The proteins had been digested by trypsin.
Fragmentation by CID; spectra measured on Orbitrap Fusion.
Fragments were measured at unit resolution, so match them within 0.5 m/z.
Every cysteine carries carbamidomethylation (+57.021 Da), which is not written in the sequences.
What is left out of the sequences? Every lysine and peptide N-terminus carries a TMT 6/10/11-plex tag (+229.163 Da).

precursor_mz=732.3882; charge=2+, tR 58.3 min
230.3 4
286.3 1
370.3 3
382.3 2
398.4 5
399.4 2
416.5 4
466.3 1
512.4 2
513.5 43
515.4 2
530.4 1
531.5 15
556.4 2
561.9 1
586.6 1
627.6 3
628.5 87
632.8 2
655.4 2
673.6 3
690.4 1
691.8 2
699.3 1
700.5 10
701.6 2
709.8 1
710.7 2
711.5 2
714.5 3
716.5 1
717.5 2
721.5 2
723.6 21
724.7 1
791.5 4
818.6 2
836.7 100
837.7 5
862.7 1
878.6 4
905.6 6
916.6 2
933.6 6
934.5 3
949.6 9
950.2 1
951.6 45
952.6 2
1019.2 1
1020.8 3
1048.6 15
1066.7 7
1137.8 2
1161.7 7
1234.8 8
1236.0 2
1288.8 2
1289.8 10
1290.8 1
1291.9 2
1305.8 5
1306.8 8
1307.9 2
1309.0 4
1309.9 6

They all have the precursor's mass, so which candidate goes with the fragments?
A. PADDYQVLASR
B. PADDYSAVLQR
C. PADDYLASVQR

It is B, PADDYSAVLQR.

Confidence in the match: almost certain, 99%
Assignments: 370.3 -> a2, 416.5 -> y3, 513.5 -> b3, 628.5 -> b4, 673.6 -> y6, 723.6 -> prec-H2O^2, 791.5 -> b5, 836.7 -> y7, 837.7 -> y7 iso1, 878.6 -> b6, 933.6 -> y8-H2O, 934.5 -> y8-H2O iso1, 949.6 -> b7, 951.6 -> y8, 952.6 -> y8 iso1, 1048.6 -> b8, 1066.7 -> y9, 1137.8 -> y10, 1161.7 -> b9, 1289.8 -> b10, 1290.8 -> b10 iso1